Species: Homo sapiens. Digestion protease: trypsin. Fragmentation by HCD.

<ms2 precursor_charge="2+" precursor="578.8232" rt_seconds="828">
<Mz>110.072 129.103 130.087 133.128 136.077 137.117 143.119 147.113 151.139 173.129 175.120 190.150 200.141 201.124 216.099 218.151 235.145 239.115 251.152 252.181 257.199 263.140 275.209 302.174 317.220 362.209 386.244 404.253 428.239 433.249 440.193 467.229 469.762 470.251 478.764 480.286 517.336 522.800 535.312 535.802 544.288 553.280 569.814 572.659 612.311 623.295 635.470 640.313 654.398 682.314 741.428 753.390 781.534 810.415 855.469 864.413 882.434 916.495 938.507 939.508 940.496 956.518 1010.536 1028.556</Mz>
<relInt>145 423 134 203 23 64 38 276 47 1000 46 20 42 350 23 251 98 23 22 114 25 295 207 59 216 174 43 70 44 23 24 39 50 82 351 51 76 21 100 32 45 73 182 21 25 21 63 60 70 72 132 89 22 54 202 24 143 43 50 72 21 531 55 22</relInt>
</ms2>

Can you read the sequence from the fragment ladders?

A neutral mass of 1155.632 Da follows from the precursor at m/z 578.8232 with charge 2+.

y series, C-terminal residue first, counted from water plus a proton (19.018):
y1 147.113: +128.095 = K
y2 275.209: +128.096 = K
y3 404.253: +129.044 = E
y4 517.336: +113.083 = L/I
y5 654.398: +137.062 = H
y6 741.428: +87.030 = S
y7 855.469: +114.041 = N
y8 956.518: +101.049 = T
Remainder from the last y ion to MH+: 200.12 = possibly L/I + S, or T + V (order not shown)

b series read N-terminus first; origin at a proton (1.007):
b2 201.124: +200.117 = possibly L/I + S, or T + V (order not shown)
b3 302.174: +101.050 = T
b? 640.313: +338.139 = a gap of unknown composition
b? 753.390: +113.077 = L/I
b? 882.434: +129.044 = E
b? 1010.536: +128.102 = K
Beyond the last b ion, up to the whole peptide (MH+, less water): 128.09 = K

Sequence with mass gaps: {200.117}TNSHLEKK. Each L may be isoleucine.

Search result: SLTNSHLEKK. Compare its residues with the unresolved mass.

Gap 200.117 -> SL (200.116)
Calculated mass 1155.625 Da; observed 1155.632 Da.

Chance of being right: 0.99
Peak labels: {"a2": 173.129, "y8": 956.518, "y1-H2O": 129.103, "y8²⁺": 478.764, "b2": 201.124, "y1": 147.113, "y2": 275.209, "y7": 855.469, "prec-H2O²⁺": 569.814, "y6-H2O²⁺": 362.209, "imm. H": 110.072, "b8": 882.434, "y1-NH3": 130.087, "y6": 741.428, "y9²⁺": 535.312, "b7": 753.390, "y8-NH3²⁺": 470.251, "y4": 517.336, "y5": 654.398, "y3": 404.253, "b6": 640.313, "b3": 302.174, "b9": 1010.536, "y8-H2O²⁺": 469.762, "y8-H2O": 938.507, "y7²⁺": 428.239, "y3-H2O": 386.244, "int SHLE": 467.229, "a6": 612.311, "y2-H2O": 257.199, "int TNSH": 440.193, "int TN": 216.099, "int HL": 251.152}